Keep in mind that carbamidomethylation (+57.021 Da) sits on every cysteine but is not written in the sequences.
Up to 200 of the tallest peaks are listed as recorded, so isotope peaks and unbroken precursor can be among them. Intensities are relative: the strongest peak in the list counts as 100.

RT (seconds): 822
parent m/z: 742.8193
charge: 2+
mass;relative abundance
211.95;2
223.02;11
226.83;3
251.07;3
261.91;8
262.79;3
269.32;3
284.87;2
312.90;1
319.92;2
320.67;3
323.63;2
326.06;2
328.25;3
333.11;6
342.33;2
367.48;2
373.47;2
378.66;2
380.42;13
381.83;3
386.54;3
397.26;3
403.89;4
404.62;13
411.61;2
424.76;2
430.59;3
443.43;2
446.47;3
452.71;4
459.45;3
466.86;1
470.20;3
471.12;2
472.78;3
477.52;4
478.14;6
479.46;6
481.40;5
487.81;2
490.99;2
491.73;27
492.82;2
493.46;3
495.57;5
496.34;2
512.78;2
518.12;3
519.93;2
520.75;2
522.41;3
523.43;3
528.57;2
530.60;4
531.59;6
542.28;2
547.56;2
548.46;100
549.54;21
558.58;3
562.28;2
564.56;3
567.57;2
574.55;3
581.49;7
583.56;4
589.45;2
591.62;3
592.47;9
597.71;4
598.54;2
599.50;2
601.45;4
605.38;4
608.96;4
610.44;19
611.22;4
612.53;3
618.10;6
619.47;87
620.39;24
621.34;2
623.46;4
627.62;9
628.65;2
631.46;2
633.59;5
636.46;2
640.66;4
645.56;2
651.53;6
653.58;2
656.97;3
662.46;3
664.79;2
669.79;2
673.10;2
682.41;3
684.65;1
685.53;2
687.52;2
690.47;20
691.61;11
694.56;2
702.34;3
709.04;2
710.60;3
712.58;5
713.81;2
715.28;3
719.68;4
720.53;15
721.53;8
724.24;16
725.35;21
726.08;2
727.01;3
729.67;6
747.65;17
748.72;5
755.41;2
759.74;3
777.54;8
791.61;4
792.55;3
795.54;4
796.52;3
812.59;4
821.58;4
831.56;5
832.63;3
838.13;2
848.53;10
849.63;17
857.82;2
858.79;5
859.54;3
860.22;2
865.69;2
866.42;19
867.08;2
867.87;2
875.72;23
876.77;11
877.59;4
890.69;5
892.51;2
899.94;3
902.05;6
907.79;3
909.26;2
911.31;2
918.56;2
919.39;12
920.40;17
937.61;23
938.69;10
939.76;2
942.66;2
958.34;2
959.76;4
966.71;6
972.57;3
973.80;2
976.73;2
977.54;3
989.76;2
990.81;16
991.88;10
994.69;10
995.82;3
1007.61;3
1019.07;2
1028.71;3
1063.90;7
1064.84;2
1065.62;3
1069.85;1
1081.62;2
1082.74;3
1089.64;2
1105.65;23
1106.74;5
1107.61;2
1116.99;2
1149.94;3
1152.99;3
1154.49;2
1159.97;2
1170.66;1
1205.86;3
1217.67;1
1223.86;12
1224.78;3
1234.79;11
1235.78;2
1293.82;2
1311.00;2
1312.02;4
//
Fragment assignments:
m/z 404.62: y4+
m/z 491.73: y5+
m/z 548.46: y6+
m/z 619.47: y7+
m/z 690.47: y8+
m/z 747.65: y9+
m/z 875.72: y10+
m/z 990.81: y11+
m/z 1105.65: y12+
m/z 1234.79: y13+
m/z 380.42: b3+
m/z 610.44: b5+
m/z 795.54: b7+
m/z 866.42: b8+
m/z 937.61: b9+
m/z 994.69: b10+
m/z 1223.86: b13+
m/z 592.47: b5-H2O+
m/z 720.53: b6-H2O+
m/z 777.54: b7-H2O+
m/z 848.53: b8-H2O+
m/z 849.63: b8-NH3+
m/z 710.60: a6+
m/z 492.82: y5+ M+1
m/z 549.54: y6+ M+1
m/z 620.39: y7+ M+1
m/z 691.61: y8+ M+1
m/z 748.72: y9+ M+1
m/z 876.77: y10+ M+1
m/z 938.69: b9+ M+1
m/z 991.88: y11+ M+1
m/z 995.82: b10+ M+1
m/z 1106.74: y12+ M+1
m/z 1224.78: b13+ M+1
m/z 1235.78: y13+ M+1
Best hit: SYEDDQGAAGSAASR (prob. 99%)
Molecular formula: C58H89N19O27
Monoisotopic mass: 1483.6175 Da
Matched intensity: 52%
Cleavages seen: 11 of 14
Stretches of unproven order: S1-Y2, S14-R15

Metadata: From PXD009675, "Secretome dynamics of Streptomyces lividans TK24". The biological material was derived from Streptomyces lividans TK24. Sample details: strain: TK24; material: culture supernatant (secretome); medium: minimal medium; time: late-log exponential phase; method: in-solution digestion. Proteins were proteolysed with trypsin. Fragmentation: CID. MS2 resolution: low (0.5 m/z tolerance).